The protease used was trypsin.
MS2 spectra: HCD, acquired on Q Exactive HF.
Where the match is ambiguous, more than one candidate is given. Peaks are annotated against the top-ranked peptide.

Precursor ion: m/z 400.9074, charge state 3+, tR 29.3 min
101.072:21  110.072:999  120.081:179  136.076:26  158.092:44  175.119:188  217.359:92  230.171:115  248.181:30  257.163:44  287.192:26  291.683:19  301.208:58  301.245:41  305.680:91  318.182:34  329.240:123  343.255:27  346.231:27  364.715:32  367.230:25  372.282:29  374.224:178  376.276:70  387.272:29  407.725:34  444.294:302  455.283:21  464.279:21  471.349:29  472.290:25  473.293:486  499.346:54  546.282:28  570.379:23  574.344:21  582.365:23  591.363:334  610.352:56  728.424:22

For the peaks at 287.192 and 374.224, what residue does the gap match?
A difference of 87.032 is observed; it matches serine (S), residue mass 87.032.

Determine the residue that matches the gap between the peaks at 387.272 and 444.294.
Measured gap 57.022 versus residue mass 57.021: a match to glycine (G).

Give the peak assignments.
110.072 is imm. H; 120.081 is imm. F; 158.092 is y1-NH3+; 175.119 is y1+; 230.171 is cleaved tag; 257.163 is y2-NH3+; 287.192 is b1+; 305.680 is b4++; 318.182 is internal-FGL; 346.231 is a2+; 364.715 is y6++; 374.224 is b2+; 387.272 is y3+; 407.725 is b6++; 444.294 is y4+; 455.283 is b3-H2O+; 473.293 is b3+; 591.363 is y5+; 610.352 is b4+; 728.424 is y6+

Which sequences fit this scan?
* [TMT6plex]-GSVHFGLVR	99%

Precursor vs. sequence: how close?
The calculated value is m/z 400.9065, and the resulting error is +2.2 ppm.

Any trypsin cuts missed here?
Missed cleavages: none.